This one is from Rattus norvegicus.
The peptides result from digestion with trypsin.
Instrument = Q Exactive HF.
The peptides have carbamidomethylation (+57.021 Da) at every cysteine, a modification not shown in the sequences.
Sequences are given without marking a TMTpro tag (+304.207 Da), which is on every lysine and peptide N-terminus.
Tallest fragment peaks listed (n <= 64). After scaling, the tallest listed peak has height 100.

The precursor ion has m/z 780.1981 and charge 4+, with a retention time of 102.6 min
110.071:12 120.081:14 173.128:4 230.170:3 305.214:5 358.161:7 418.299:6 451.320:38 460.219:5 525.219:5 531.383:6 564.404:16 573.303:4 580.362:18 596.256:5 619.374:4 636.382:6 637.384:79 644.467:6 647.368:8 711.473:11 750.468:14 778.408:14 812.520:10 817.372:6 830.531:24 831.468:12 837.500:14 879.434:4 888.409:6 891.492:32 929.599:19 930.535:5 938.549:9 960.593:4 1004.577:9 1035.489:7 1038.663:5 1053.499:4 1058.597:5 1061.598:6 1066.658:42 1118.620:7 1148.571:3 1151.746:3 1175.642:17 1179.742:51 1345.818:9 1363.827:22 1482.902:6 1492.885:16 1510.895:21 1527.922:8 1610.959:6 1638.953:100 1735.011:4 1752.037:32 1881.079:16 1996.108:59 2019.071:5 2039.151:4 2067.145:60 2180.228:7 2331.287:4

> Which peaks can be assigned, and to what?
451.320 [y1] | 580.362 [y2] | 637.384 [y3] | 750.468 [y4] | 837.500 [y5] | 938.549 [y6] | 418.299 [b1] | 531.383 [b2] | 644.467 [b3] | 830.531 [b5] | 929.599 [b6] | 1066.658 [b7] | 1179.742 [b8] | 1363.827 [b10] | 1510.895 [b11] | 1638.953 [b12] | 1752.037 [b13] | 1881.079 [b14] | 1996.108 [b15] | 2067.145 [b16] | 2180.228 [b17] | 619.374 [y3-18] | 812.520 [b5-18] | 1345.818 [b10-18] | 1492.885 [b11-18] | 1735.011 [b13-17] | 1175.642 [b19-18^2+] | 1038.663 [a7] | 1151.746 [a8] | 1482.902 [a11] | 1610.959 [a12] | 2039.151 [a16] | 358.161 [int(LED)] | 460.219 [int(PSFQ)] | 573.303 [int(PSFQL)] | 110.071 [imm. H] | 120.081 [imm. F] | 305.214 [tag ion]

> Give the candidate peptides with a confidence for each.
ILLADVHLPSFQLEDALTSIGEK (0.99)

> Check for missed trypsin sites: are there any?
It has none.

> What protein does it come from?
T-complex 11 like 1 (Tcp11l1, A0A8I5ZPS2), residues 377 to 399.

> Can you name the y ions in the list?
y1, y2, y3, y4, y5 and y6.